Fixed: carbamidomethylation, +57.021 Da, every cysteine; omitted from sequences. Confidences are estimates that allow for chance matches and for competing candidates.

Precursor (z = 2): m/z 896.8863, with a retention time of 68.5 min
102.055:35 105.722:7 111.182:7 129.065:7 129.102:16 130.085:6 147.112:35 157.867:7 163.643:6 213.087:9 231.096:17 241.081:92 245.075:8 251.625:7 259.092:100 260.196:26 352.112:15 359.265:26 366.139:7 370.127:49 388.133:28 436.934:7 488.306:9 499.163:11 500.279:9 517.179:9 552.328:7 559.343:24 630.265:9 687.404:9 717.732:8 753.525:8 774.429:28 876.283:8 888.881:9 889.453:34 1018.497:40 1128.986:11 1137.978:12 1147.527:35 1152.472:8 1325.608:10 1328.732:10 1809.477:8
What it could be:
#1 EEEEEEEDSQAEVLK, probability 99%
PTMs: none
Elemental formula: C72H113N17O36
Theoretical neutral mass: 1791.7534 Da
Precursor error: +2.6 ppm
Intensity explained: 76%
Cleavages seen: 13 of 14
Source protein: Protein phosphatase 1 regulatory subunit 1B (PPP1R1B, Q9UD71)
Position in protein: 129-143
Organism: Homo sapiens
Fragment ions: [(147.112, "y1"), (260.196, "y2"), (359.265, "y3"), (488.306, "y4"), (559.343, "y5"), (687.404, "y6"), (774.429, "y7"), (889.453, "y8"), (1018.497, "y9"), (1147.527, "y10"), (259.092, "b2"), (388.133, "b3"), (517.179, "b4"), (129.102, "y1-H2O"), (130.085, "y1-NH3"), (241.081, "b2-H2O"), (370.127, "b3-H2O"), (499.163, "b4-H2O"), (102.055, "a1"), (231.096, "a2"), (245.075, "internal-ED")]

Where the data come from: The biological source of the sample is Homo sapiens. Recorded for this sample: material: colorectal tissue, microdissected cells (FFPE); clinical group: adenoma. Fragment ions were generated by HCD.